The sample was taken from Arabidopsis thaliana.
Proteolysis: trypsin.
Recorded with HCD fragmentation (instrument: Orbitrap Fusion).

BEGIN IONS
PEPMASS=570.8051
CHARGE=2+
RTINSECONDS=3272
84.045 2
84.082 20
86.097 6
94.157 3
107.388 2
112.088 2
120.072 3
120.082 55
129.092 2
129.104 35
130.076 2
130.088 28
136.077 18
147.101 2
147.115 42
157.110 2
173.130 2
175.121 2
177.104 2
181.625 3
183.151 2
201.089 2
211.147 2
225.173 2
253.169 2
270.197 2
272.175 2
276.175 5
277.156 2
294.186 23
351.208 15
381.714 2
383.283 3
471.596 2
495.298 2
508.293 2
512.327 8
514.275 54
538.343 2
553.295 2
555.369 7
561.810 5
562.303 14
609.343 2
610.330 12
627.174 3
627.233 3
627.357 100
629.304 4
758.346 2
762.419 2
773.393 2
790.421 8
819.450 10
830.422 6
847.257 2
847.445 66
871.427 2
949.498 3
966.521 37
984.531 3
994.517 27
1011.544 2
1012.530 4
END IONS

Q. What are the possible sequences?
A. RLLEDYGFK - 99%

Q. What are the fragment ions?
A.
m/z 84.05: immonium E-H2O
m/z 84.08: immonium K-NH3
m/z 86.10: immonium L/I
m/z 112.09: immonium R-NH3
m/z 120.08: immonium F
m/z 129.10: y_1-H2O
m/z 130.09: y_1-NH3
m/z 136.08: immonium Y
m/z 147.12: y_1
m/z 253.17: b_2-NH3
m/z 270.20: b_2
m/z 276.18: y_2-H2O
m/z 277.16: y_2-NH3
m/z 294.19: y_2
m/z 351.21: y_3
m/z 383.28: b_3
m/z 495.30: b_4-NH3
m/z 512.33: b_4
m/z 514.28: y_4
m/z 561.81: p-H2O^2+
m/z 562.30: p-NH3^2+
m/z 609.34: b_5-H2O
m/z 610.33: b_5-NH3
m/z 627.36: b_5
m/z 629.30: y_5
m/z 758.35: y_6
m/z 773.39: b_6-NH3
m/z 790.42: b_6
m/z 819.45: a_7
m/z 830.42: b_7-NH3
m/z 847.45: b_7
m/z 871.43: y_7
m/z 966.52: a_8
m/z 994.52: b_8

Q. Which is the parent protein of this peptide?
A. Histone-lysine N-methyltransferase ASHR2 (ASHR2, Q9ZUM9), residues 282 to 290; number of other genes with the same peptide: 3.